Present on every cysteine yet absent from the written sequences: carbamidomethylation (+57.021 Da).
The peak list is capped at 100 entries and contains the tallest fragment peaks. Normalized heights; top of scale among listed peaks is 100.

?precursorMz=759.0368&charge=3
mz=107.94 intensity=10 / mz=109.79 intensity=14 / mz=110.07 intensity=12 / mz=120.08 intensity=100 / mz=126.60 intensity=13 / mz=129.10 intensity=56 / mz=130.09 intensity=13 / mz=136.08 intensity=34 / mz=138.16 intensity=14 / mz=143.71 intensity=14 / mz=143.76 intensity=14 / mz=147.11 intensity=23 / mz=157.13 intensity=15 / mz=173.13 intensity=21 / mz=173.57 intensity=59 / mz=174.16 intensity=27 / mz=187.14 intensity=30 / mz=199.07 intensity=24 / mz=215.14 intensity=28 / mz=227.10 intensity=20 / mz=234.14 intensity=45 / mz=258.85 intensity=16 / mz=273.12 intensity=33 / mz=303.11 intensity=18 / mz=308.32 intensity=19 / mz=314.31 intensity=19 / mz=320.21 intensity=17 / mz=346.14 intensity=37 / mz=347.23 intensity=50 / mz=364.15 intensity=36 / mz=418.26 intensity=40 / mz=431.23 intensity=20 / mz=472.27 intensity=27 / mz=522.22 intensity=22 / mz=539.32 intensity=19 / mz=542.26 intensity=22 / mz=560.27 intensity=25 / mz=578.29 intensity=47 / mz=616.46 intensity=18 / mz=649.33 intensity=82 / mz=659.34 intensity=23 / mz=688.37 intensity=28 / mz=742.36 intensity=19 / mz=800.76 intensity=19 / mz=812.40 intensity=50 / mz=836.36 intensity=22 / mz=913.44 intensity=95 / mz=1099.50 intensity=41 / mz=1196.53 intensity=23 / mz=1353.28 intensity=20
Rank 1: ESFLTVSGQLNGETYACALSK (almost certain, 99%)
Calculated mass: 2274.0838 Da
Intensity explained: 61%
Bonds covered: 9 of 20
Observed mass: 2274.089 Da
Order taken from the database: E1-F3, L4-N11, G12-E13, A16-C17
Fragment ions: 120.08 Imm-F, 129.10 y1-H2O, 130.09 y1-NH3, 136.08 Imm-Y, 147.11 y1, 187.14 LT-CO internal, 199.07 b2-H2O, 215.14 LT internal, 234.14 y2, 273.12 SGQ internal, 303.11 ACA internal, 346.14 b3-H2O, 347.23 y3, 364.15 b3, 418.26 y4, 560.27 b5-H2O, 649.33 y6, 659.34 b6-H2O, 812.40 y7, 913.44 y8, 1099.50 y10, 1196.53 y11-NH3

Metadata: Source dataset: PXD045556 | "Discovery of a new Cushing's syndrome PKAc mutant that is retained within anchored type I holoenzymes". Species in the dataset: Escherichia coli and Homo sapiens. Recorded for this sample: material: purified recombinant PKA catalytic subunit; genotype: PKAc W196G; method: nano-LC C18, Orbitrap Fusion, HCD DDA.